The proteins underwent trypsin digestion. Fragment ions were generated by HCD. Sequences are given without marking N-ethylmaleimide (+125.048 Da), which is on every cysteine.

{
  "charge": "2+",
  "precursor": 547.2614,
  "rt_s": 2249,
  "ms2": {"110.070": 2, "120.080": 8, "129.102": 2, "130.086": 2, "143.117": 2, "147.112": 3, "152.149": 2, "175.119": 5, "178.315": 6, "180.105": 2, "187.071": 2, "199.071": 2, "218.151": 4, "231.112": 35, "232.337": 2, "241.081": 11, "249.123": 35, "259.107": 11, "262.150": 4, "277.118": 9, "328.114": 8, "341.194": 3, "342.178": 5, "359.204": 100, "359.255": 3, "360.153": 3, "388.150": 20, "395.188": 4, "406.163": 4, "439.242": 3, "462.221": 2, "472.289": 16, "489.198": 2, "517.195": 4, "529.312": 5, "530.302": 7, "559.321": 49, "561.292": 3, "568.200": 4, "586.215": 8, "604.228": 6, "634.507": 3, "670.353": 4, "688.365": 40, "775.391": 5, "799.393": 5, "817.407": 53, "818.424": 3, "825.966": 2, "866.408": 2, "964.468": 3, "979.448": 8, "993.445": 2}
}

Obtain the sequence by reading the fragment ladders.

The precursor appears at m/z 547.2614 with charge 2+; its neutral mass is 1092.508 Da.

The y ladder begins at 19.018 (water plus a proton) and is read from the C-terminus:
y1 175.119: +156.101 = R
y2 262.150: +87.031 = S
y3 359.204: +97.054 = P
y4 472.289: +113.085 = L/I
y5 559.321: +87.032 = S
y6 688.365: +129.044 = E
y7 817.407: +129.042 = E
y8 964.468: +147.061 = F
Whole peptide (MH+) minus the last y ion: 129.05 = E

b series, N-terminal residue first, counted from a proton (1.007):
b2 277.118: +276.111 = a gap, perhaps E + F
b3 406.163: +129.045 = E

Sequence matched: EFEESIPSR (theoretical mass 1092.509 Da). Note that the steps do not separate L from I.

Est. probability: 0.99
Peaks accounted for: imm(F) = 120.080, y1 = 175.119, a2 = 249.123, b2-H2O = 259.107, y2 = 262.150, b2 = 277.118, y3-H2O = 341.194, y3-NH3 = 342.178, y3 = 359.204, b3-H2O = 388.150, b3 = 406.163, y4 = 472.289, b4-H2O = 517.195, y5 = 559.321, b5-H2O = 604.228, y6-H2O = 670.353, y6 = 688.365, y7-H2O = 799.393, y7 = 817.407, y8 = 964.468